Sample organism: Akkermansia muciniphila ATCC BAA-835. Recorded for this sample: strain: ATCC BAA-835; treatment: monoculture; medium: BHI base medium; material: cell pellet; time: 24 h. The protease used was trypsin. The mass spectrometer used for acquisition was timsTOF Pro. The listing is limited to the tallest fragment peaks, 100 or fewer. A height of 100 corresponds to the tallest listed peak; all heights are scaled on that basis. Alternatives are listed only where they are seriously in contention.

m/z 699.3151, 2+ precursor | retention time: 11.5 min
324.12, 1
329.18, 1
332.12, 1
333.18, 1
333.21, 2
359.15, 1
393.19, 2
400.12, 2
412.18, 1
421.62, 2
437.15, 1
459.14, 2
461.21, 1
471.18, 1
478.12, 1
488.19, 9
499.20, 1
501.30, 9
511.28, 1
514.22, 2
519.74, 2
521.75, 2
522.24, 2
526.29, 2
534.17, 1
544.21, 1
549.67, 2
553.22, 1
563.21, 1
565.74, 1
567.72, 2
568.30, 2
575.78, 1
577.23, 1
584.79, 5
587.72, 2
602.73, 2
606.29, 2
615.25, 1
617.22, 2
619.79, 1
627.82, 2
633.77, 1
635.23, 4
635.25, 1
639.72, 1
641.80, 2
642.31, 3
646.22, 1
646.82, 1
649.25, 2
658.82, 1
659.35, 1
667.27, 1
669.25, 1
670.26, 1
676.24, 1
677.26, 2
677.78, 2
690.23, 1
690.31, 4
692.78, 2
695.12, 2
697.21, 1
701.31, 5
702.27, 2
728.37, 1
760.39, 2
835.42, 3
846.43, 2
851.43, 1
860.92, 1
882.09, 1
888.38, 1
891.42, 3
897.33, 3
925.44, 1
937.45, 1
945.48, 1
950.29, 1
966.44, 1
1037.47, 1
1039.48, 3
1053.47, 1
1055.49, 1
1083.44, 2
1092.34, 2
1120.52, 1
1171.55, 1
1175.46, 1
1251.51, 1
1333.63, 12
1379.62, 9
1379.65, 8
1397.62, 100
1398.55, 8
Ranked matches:
1) DDKEM[+15.9949]FDPASVK, probability 90%
Chemical formula: C59H92N14O23S
Error: -1.7 ppm
Share of listed intensity explained: 49%
Bond coverage: 7 of 11
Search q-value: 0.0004
Order taken from the database: D2-K3, F6-D7, P8-A9, S10-V11
Fragment ions: 333.21 is y3, 359.15 is b3, 471.18 is b4-NH3, 488.19 is b4, 501.30 is y5, 567.72 is b10-H2O^2, 575.78 is y10-NH3^2, 617.22 is b5-H2O, 635.23 is b5, 641.80 is y11^2, 642.31 is y11^2+i, 690.31 is precursor-H2O^2, 846.43 is y8-CH4SO, 897.33 is b7, 1039.48 is y9, 1251.51 is b11, 1397.62 is precursor